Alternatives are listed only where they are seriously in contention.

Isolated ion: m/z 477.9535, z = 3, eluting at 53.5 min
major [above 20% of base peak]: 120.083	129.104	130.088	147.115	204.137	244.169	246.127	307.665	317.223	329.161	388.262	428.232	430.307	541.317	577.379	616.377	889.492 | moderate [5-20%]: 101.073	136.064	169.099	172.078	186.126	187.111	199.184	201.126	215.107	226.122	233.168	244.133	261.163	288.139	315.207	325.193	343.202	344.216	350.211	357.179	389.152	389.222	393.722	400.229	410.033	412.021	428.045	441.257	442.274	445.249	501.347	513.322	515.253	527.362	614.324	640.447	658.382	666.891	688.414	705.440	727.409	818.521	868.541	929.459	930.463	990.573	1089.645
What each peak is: 101.073 -> imm. Q, 120.083 -> imm. F, 129.104 -> y1-H2O, 130.088 -> y1-NH3, 147.115 -> y1, 186.126 -> y2-H2O, 187.111 -> a2, 204.137 -> y2, 215.107 -> b2, 233.168 -> FI-CO internal, 244.133 -> DK internal, 261.163 -> FI internal, 307.665 -> b6++, 315.207 -> a3, 317.223 -> y3, 325.193 -> b3-H2O, 343.202 -> b3, 357.179 -> N(deam)LQ internal, 389.222 -> LQF internal, 430.307 -> y4, 442.274 -> b4, 577.379 -> y5, 614.324 -> b6, 658.382 -> y12-NH3++, 666.891 -> y12++, 688.414 -> y6-NH3, 705.440 -> y6, 727.409 -> b7, 818.521 -> y7, 990.573 -> y9, 1089.645 -> y10
Proposed sequence: VDKVGN(deam)LQFIIGK
Confidence in the match: high
PTMs: deamidation on N6 | Elemental formula: C66H110N16O19 | Precursor error: +17.7 ppm | Cleavages seen: 11 of 12 | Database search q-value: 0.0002 | Protein: Large ribosomal subunit protein uL1 (rplA, A0A1D2KCY2) | Location: 165-177 | Measured neutral mass: 1430.839 Da | Residues whose order the peaks leave open: G5-N6

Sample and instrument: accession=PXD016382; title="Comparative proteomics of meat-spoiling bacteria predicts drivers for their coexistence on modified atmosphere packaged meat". The sample: material: bacterial cells; medium: meat simulation medium; time: exponential growth phase. Cleaved with trypsin. These are HCD spectra acquired on Q Exactive HF-X.